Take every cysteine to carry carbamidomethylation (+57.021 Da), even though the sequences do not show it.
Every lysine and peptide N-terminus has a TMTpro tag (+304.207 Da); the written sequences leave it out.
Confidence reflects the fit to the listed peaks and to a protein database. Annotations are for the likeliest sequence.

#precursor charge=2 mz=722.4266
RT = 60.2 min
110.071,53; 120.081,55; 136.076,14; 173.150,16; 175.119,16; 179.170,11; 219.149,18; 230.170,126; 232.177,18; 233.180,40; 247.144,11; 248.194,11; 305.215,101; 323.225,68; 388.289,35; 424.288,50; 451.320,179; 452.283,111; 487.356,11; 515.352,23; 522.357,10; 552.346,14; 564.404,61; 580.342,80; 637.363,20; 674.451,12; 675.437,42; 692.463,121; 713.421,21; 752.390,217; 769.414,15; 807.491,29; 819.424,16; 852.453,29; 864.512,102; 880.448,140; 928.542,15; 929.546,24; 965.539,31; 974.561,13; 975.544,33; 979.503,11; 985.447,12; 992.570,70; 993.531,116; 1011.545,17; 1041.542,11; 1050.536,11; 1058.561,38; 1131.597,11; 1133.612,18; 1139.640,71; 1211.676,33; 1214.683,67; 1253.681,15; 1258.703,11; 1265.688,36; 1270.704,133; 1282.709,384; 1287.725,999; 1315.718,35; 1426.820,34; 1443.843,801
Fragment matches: 451.320 [y1+]; 564.404 [y2+]; 692.463 [y3+]; 807.491 [y4+]; 864.512 [y5+]; 992.570 [y6+]; 452.283 [b1+]; 580.342 [b2+]; 637.363 [b3+]; 752.390 [b4+]; 880.448 [b5+]; 993.531 [b6+]; 674.451 [y3-H2O+]; 675.437 [y3-NH3+]; 974.561 [y6-H2O+]; 975.544 [y6-NH3+]; 424.288 [a1+]; 552.346 [a2+]; 852.453 [a5+]; 965.539 [a6+]; 713.421 [parent-H2O++]; 1443.843 [parent+]; 120.081 [immonium F]; 305.215 [cleaved tag]
Peptide call: FQGDQLK
Estimated confidence: 99%
Other contenders: none close
Chemical formula: C53[13C]14H108N12[15N]4O18
Explained intensity: 50%
Bond coverage: 6 of 6
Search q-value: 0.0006
Protein match: V-type proton ATPase 116 kDa subunit a 1 (Atp6v0a1, P25286)
Taxon: Rattus norvegicus

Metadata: This sample is of Rattus norvegicus origin. Sample details: material: hippocampus; time: young adult (8 weeks old at start); tmt mix: ethanol gavage and water gavage rats; fraction: 6. Proteins were digested with trypsin. Acquisition instrument: Q Exactive HF.